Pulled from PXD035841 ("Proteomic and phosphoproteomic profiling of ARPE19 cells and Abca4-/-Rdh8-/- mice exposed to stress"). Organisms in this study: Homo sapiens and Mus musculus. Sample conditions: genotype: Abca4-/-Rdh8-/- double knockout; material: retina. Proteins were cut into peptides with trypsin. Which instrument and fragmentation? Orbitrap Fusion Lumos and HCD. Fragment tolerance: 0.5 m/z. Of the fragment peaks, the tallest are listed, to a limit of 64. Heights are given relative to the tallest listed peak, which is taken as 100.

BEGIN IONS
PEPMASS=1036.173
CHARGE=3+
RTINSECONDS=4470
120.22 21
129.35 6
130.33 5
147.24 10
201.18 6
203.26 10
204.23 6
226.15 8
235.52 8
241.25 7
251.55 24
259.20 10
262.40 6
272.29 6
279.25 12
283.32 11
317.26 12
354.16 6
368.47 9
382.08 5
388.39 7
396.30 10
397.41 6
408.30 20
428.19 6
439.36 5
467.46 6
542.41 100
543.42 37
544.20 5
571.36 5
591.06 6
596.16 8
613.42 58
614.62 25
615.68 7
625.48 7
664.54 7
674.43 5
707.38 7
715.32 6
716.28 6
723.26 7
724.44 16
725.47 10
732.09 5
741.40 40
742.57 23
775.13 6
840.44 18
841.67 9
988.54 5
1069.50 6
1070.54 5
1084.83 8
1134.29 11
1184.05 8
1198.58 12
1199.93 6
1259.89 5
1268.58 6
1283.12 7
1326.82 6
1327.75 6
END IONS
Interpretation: FMEYPHFPPLSTFGGAEEEVVQAPQGIK at M+1
Conf.: 55%
Close rivals: FMEYPHFPPLSTFGGAEEEVVQAPQ(deam)GIK - 15%; FMEYPHFPPLSTFGGAEEEVVQ(deam)APQGIK - 5%; another sequence or form - 25%
Precursor neutral mass: 3105.497 Da (M+1 peak)
Identified fragments (first sequence): 147.24 -> y1, 317.26 -> y3, 542.41 -> y5, 613.42 -> y6, 741.40 -> y7, 840.44 -> y8, 1326.82 -> y12, 279.25 -> b2, 408.30 -> b3, 571.36 -> b4, 724.44 -> b12 2+ or y7-NH3, 120.22 -> imm(F), 543.42 -> y5 iso1, 614.62 -> y6 iso1, 742.57 -> y7 iso1, 1327.75 -> y12 iso1